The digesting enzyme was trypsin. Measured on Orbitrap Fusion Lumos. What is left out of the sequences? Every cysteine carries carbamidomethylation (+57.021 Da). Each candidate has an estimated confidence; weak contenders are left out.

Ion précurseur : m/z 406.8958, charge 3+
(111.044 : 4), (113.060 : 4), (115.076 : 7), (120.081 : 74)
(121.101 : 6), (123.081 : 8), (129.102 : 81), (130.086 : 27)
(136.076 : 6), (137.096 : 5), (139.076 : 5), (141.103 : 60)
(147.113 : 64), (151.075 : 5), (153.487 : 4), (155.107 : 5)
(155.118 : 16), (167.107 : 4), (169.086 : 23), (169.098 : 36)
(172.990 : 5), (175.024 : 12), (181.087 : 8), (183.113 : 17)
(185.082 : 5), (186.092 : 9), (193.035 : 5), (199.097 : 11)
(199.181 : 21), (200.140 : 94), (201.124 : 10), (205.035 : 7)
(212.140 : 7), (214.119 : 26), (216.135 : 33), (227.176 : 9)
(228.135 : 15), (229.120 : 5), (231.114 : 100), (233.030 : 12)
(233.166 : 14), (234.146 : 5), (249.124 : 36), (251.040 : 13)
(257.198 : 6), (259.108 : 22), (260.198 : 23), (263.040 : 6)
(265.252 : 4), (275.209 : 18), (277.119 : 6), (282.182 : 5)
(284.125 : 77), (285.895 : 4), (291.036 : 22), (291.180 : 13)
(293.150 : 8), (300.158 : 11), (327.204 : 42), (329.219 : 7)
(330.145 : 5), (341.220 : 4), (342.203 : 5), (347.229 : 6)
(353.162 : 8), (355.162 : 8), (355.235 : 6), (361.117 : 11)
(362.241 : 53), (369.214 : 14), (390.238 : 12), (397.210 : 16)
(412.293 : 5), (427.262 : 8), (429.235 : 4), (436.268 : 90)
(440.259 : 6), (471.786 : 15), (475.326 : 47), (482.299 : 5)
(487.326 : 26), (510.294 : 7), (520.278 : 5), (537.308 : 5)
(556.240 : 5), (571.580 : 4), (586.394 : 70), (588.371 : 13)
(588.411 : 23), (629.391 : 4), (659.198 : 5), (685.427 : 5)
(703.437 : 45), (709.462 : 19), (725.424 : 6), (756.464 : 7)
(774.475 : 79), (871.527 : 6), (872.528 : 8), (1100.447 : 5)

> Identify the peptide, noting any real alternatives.
EFAPADILSKK
Certainty: 99%

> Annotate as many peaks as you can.
436.27 y8^2+
129.10 y1-18
774.48 y7
284.13 internal-PAD
120.08 Imm-F
147.11 y1
362.24 y3
475.33 y4
703.44 y6
249.12 a2
130.09 y1-17
588.41 y5
259.11 b2-18
275.21 y2
397.21 internal-PADI
471.79 y9^2+
291.18 y8^3+
300.16 internal-ADI
427.26 y8-18^2+
355.16 internal-APAD
329.22 internal-LSK
756.46 y7-18
510.29 internal-PADIL
277.12 b2
257.20 y2-18
871.53 y8
330.15 b3-18
685.43 y6-18
342.20 internal-DIL
429.24 internal-DILS